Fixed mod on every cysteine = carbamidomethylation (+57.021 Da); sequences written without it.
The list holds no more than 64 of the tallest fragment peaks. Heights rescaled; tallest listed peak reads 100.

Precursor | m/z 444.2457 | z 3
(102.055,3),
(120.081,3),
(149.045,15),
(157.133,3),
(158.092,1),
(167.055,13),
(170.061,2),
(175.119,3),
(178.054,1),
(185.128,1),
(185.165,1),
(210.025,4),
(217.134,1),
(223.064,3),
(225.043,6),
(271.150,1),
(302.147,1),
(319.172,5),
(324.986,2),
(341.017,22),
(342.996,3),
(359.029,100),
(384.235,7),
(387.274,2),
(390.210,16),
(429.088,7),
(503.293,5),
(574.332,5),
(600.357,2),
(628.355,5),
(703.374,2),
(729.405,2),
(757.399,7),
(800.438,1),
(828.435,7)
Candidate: NRLPFEAIASGR
Confidence: 0.50
Other candidates: NRLPFEALASGR (0.50)
The I/L forms fit the peaks equally well.
Precursor neutral mass: 1329.715 Da
Peak assignments under the best match:
102.055	E immonium
120.081	F immonium
158.092	y1-NH3
175.119	y1
271.150	b2
302.147	y3-NH3
319.172	y3
384.235	b3
390.210	y4
503.293	y5
574.332	y6
600.357	a5
628.355	b5
703.374	y7
729.405	a6
757.399	b6
800.438	a7
828.435	b7

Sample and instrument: The peptides come from proteins digested with trypsin. Acquired on Orbitrap Fusion. Fragment m/z values are singly charged equivalents where a charge could be assigned, and as recorded otherwise.